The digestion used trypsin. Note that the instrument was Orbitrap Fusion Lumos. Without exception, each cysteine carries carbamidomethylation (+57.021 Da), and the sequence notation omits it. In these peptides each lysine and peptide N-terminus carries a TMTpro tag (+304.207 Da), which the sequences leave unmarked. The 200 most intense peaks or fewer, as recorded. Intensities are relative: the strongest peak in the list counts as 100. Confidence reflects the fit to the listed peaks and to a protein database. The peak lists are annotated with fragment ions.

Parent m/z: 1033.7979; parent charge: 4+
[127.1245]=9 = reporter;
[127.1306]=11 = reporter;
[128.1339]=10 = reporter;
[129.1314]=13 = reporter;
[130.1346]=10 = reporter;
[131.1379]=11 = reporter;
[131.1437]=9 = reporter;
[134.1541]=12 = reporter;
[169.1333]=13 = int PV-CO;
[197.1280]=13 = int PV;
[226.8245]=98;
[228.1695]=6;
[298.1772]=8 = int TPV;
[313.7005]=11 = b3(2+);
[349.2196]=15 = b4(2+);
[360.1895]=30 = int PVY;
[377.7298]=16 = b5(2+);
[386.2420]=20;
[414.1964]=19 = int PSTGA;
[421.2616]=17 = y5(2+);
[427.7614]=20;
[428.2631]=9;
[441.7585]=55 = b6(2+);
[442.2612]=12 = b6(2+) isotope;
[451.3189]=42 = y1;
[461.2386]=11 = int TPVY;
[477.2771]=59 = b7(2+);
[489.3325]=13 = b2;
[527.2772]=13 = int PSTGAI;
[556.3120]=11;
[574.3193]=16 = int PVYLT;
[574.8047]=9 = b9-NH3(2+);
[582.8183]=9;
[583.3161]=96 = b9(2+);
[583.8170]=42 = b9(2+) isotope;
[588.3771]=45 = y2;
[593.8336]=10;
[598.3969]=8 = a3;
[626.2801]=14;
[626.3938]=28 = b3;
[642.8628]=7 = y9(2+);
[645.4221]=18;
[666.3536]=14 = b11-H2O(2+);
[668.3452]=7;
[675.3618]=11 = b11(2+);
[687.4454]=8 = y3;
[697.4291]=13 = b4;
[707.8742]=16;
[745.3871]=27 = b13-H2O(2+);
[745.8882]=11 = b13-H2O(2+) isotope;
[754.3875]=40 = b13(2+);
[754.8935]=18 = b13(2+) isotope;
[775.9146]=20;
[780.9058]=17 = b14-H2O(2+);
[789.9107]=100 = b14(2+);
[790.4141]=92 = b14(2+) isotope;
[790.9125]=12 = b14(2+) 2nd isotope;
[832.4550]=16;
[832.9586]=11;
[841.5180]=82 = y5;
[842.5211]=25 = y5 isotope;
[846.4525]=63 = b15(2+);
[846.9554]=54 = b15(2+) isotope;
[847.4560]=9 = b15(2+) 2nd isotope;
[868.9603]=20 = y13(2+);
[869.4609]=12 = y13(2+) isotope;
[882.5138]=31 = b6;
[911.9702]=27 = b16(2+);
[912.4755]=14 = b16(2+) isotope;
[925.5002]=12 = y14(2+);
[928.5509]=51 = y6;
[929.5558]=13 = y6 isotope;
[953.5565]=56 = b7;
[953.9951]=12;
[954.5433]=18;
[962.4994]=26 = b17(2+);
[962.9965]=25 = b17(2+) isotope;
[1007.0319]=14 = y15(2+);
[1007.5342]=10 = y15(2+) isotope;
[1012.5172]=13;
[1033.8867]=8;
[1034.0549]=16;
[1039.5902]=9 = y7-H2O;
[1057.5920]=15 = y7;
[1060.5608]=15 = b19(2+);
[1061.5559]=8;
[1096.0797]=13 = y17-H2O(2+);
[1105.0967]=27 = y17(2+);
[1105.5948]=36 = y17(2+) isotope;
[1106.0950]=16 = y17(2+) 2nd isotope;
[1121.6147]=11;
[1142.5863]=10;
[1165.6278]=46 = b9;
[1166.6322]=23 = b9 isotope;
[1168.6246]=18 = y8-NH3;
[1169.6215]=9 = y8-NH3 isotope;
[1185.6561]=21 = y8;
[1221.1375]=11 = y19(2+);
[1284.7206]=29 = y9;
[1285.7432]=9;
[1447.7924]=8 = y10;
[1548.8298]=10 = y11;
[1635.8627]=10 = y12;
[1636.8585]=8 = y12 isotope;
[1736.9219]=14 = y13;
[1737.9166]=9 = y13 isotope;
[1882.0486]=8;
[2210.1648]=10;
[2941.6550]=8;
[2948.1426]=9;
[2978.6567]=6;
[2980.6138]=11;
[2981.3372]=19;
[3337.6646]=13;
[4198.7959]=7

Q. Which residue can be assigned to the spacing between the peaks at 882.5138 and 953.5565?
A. The spacing of 71.0427 matches alanine (A), whose residue mass is 71.0371.

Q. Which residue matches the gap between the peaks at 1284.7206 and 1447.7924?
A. They sit 163.0718 apart, and that matches tyrosine (Y) (residue mass 163.0633).

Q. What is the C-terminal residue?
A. K, that is, lysine.

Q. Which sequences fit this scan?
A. AIHAGQAPDPSTGAIMTPVYLTSTYVQESPGVHK (confident)

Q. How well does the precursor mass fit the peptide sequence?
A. The mass error is +0.7 ppm, as the calculated m/z is 1033.7972.

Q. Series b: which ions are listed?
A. b2, b3, b4, b5, b6, b7, b9, b11, b13, b14, b15, b16, b17 and b19.